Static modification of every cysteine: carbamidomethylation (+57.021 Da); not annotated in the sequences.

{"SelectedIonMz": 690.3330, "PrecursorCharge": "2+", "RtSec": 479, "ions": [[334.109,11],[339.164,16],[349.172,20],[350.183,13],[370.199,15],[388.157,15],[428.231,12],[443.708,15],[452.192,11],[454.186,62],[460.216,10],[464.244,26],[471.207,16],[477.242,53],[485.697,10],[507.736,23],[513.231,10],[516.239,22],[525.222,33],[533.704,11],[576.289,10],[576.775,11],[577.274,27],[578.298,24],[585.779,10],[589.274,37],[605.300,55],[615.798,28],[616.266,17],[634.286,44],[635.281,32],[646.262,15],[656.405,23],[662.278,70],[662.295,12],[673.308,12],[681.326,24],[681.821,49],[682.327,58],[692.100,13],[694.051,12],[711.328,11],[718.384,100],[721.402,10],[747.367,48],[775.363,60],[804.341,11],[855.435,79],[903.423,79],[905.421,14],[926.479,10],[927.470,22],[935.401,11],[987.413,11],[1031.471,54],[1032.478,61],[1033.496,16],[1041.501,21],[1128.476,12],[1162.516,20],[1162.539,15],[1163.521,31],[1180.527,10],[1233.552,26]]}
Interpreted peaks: b(3) = 339.164 | internal QQM = 388.157 | y(7)^2+ = 428.231 | b(8)-NH3^2+ = 443.708 | b(4) = 454.186 | y(4)-NH3 = 460.216 | y(4) = 477.242 | b(9)-NH3^2+ = 507.736 | b(9)^2+ = 516.239 | b(5) = 525.222 | y(10)-H2O^2+ = 576.289 | y(10)-NH3^2+ = 576.775 | y(5) = 605.300 | a(6) = 634.286 | b(6) = 662.295 | precursor-H2O^2+ = 681.326 | precursor-NH3^2+ = 681.821 | precursor-NH3^2+ iso1 = 682.327 | y(6) = 718.384 | a(7) = 747.367 | b(7) = 775.363 | y(7) = 855.435 | b(8) = 903.423 | y(8) = 926.479 | b(9) = 1031.471 | b(9) iso1 = 1032.478 | y(9) = 1041.501 | b(10) = 1162.539 | b(11) = 1233.552
First choice: [-18.0106]-EVQDAHIQQMAK (prob. 75%)

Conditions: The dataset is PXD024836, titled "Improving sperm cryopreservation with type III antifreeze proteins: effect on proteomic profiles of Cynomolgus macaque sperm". The study asks how antifreeze protein III (AFP III) protects cynomolgus macaque sperm during cryopreservation. Sperm proteomes of three groups were compared: fresh sperm, sperm frozen-thawed without AFP III, and sperm frozen-thawed with 0.1 µg/ml AFP III. Sample conditions: organism: Macaca fascicularis; material: sperm. Proteolysis was carried out with trypsin. The instrument was timsTOF Pro.